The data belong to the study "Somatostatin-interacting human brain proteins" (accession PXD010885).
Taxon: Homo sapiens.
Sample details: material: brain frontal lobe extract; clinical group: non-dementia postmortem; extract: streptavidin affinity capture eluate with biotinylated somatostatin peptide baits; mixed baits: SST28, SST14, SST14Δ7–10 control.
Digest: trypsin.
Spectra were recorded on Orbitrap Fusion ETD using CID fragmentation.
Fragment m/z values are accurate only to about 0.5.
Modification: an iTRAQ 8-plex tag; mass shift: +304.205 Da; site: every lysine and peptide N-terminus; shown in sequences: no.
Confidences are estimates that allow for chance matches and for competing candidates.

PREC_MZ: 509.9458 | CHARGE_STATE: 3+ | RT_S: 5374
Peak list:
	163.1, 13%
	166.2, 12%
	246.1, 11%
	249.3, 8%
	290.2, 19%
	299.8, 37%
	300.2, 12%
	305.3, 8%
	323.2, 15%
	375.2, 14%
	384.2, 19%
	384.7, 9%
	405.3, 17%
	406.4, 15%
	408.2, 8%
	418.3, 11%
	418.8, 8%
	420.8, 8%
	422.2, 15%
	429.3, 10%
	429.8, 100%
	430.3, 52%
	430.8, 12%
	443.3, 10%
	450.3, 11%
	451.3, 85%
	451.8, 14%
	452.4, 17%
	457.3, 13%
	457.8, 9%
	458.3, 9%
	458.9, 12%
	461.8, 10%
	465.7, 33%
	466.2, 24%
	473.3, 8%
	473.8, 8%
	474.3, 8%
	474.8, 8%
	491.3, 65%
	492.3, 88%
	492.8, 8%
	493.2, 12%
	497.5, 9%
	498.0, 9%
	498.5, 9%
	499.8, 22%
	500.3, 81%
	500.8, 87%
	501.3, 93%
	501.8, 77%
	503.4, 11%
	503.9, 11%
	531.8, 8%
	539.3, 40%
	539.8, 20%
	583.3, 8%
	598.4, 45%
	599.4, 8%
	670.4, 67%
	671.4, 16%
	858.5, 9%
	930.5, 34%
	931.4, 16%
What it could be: {"DYSPYFK": "90%"}
PTMs: only the fixed ones; Calculated monoisotopic mass: 1526.8231 Da; Measured neutral mass: 1526.816 Da; Residues the ladder does not order: D1-Y2
Fragment annotation:
mz,ion
299.8,y2++
375.2,b4-H2O++
384.2,b4++
420.8,y4-H2O++
429.8,y4++
451.3,y1
465.7,b5++
473.3,y5++
539.3,b6++
583.3,b2
598.4,y2
599.4,y2 M+1
670.4,b3
671.4,b3 M+1
858.5,y4
930.5,b5
931.4,b5 M+1